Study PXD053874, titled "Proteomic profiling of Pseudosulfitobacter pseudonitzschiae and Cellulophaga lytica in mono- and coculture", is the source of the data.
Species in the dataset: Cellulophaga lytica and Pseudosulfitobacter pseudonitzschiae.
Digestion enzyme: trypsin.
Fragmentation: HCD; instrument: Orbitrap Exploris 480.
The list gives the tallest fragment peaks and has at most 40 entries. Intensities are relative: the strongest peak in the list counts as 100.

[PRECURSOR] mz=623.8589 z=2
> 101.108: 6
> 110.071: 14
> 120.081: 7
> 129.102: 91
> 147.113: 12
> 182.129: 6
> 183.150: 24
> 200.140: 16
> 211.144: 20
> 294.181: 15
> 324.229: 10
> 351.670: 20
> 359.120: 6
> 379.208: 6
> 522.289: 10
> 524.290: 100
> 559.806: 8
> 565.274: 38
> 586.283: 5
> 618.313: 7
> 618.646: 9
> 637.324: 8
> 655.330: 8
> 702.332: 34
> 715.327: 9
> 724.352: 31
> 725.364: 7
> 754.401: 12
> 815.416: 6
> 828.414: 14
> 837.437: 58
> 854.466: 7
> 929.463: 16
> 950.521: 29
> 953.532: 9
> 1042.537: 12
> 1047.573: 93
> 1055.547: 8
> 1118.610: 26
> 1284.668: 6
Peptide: KAPLLSDEVFK (almost certain, 99%)
Precursor mass error: +5.1 ppm
Share of listed intensity explained: 72%
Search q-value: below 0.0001
Species: Cellulophaga lytica
Annotated peaks: 147.11 y1, 294.18 y2, 522.29 y4, 637.32 y5, 724.35 y6, 837.44 y7, 950.52 y8, 1047.57 y9, 524.29 y9(2+), 1118.61 y10, 559.81 y10(2+), 200.14 b2, 854.47 b8, 953.53 b9, 129.10 y1-H2O, 182.13 b2-H2O, 101.11 a1, 183.15 int. PL-CO, 211.14 int. PL, 324.23 int. PLL, 655.33 int. PLLSDE, 120.08 immonium F
Another precursor seems to contribute: KDENVEILNIHGEGFR, 3+, precursor 623.99. Ions: 379.21 y3, 565.27 y5, 586.28 b5, 702.33 y6, 715.33 b6, 815.42 y7, 828.41 b7, 929.46 y8, 1042.54 y9, 1284.67 y11